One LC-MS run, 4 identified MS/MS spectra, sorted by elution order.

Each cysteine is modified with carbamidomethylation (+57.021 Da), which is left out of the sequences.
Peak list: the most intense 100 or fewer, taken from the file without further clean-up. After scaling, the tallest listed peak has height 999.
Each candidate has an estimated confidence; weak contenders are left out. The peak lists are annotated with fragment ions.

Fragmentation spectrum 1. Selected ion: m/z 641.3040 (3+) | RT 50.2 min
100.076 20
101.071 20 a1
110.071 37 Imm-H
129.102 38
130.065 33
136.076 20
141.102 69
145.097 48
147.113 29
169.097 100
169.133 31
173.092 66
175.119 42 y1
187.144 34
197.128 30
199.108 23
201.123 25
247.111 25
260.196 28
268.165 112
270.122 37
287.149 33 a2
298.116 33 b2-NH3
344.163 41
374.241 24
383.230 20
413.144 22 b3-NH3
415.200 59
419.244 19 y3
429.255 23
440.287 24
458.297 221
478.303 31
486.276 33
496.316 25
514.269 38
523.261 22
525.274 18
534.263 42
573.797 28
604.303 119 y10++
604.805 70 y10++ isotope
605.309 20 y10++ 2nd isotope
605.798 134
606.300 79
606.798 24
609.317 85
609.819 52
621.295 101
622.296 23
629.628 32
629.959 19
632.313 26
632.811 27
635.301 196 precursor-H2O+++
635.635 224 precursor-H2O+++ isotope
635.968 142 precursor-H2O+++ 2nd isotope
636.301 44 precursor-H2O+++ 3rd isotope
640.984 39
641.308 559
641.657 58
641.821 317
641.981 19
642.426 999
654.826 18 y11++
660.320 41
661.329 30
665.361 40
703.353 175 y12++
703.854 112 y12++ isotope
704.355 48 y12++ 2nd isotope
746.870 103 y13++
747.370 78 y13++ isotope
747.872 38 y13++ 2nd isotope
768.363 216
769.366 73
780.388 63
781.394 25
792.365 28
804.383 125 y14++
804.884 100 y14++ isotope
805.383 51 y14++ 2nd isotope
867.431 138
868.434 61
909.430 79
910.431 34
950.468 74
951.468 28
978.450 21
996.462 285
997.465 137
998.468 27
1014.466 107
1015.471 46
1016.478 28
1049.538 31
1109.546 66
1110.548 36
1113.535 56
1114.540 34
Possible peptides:
1) QWDSPTPGHPERDIMR - confident
Probably mixed in: APVM[+15.9949]VFSGTNSR/2 at m/z 641.31, with 169.097 [b2], 268.165 [b3], 415.200 [b4], 514.269 [b5], 534.263 [y5], 621.295 [y6], 768.363 [y7], 867.431 [y8], 1014.466 [y9], 1113.535 [y10]

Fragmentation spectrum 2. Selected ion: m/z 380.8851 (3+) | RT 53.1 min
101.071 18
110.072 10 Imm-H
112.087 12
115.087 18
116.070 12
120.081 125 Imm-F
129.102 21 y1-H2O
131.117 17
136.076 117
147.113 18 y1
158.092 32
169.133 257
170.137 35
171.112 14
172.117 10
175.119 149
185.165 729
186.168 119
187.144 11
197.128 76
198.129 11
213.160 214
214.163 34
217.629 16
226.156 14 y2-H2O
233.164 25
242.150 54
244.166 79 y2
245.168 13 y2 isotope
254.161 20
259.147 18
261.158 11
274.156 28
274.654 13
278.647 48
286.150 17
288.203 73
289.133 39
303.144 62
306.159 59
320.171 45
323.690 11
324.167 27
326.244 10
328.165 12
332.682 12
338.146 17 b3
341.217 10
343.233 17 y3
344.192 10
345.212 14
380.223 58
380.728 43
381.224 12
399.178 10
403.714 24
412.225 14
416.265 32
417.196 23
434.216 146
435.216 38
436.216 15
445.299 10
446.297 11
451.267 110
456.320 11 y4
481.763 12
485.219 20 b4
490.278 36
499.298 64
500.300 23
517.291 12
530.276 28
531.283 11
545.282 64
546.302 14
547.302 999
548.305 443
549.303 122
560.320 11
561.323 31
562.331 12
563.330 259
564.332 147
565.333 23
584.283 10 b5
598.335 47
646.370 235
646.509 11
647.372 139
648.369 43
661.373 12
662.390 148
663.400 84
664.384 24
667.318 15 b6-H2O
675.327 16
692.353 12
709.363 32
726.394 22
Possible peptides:
1) AEHFVTLVPK - fairly confident
Probably mixed in: YRPQFYLR/3 at m/z 381.54, with 175.119 [y1], 288.203 [y2], 320.171 [b2], 451.267 [y3], 545.282 [b4], 598.335 [y4], 692.353 [b5], 726.394 [y5]

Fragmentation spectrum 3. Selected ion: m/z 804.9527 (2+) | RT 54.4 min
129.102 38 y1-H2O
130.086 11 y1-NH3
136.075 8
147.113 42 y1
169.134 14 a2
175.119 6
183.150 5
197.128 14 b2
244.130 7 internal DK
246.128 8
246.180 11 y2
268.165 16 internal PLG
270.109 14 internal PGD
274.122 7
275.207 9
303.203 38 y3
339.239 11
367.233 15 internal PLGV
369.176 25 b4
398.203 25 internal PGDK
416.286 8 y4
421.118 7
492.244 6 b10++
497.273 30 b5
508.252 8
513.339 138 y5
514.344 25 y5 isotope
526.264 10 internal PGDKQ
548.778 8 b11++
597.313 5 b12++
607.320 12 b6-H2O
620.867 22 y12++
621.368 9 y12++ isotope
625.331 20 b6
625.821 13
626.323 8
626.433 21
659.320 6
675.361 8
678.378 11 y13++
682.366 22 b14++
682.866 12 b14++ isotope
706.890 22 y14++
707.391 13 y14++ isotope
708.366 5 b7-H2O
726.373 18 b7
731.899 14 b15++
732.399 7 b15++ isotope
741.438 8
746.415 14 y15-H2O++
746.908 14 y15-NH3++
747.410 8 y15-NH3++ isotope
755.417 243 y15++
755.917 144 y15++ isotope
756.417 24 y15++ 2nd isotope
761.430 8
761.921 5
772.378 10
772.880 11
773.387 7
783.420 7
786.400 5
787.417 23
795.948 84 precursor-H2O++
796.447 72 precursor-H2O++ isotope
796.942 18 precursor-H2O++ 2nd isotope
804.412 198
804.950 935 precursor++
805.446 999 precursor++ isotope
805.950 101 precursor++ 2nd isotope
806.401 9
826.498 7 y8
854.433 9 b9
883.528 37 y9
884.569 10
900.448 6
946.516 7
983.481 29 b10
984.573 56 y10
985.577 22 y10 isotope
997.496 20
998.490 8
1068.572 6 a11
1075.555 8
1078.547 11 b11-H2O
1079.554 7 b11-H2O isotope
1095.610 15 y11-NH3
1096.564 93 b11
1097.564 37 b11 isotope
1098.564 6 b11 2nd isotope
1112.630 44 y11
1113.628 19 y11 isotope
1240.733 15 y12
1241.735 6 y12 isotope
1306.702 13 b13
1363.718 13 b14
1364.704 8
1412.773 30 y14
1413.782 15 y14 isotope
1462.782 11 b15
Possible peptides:
1) VPGDKQTGAEIPLGVK - confident

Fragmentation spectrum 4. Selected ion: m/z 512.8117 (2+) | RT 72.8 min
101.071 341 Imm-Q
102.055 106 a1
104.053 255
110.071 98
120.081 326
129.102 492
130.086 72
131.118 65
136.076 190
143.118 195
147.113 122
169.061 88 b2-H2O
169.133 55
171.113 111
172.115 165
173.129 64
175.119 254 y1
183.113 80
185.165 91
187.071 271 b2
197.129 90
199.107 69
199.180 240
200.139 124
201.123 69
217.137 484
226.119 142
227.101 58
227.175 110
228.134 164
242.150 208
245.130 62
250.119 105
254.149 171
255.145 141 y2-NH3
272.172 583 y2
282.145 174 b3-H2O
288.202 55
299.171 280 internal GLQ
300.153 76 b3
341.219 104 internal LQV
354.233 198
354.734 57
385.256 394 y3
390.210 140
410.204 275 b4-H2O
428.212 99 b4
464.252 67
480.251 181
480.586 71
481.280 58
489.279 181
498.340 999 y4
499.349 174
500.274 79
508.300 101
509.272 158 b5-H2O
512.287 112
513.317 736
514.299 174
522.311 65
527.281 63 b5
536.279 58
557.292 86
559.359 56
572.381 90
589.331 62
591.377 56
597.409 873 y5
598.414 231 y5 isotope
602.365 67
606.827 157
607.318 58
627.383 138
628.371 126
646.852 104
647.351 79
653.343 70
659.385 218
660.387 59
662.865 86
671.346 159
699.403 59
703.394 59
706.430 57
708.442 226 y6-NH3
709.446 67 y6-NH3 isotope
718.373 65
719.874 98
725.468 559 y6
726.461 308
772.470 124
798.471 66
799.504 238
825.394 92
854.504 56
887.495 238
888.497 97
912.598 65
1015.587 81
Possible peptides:
1) EGLQVIIPR - confident
Probably mixed in: MINYKDLGLVNTR/3 at m/z 512.95, with 245.130 [b2], 390.210 [y3], 489.279 [y4], 602.365 [y5], 659.385 [y6], 772.470 [y7], 887.495 [y8], 1015.587 [y9]

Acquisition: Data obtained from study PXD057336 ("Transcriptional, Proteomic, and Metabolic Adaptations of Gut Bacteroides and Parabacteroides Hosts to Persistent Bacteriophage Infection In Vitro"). The study asks how gut Bacteroides and Parabacteroides hosts adapt to persistent phage infection (crAss-like and other phages), allowing phage and host to coexist. Four phage-host pairs were serially co-cultured with phage, or without phage as controls, for 5 days in FAB medium, with 4 biological replicates each. Cell pellets and culture supernatants were collected at mid-log phase on day 5 for proteomics. The protease here was trypsin. Setup: Orbitrap Exploris 480, HCD.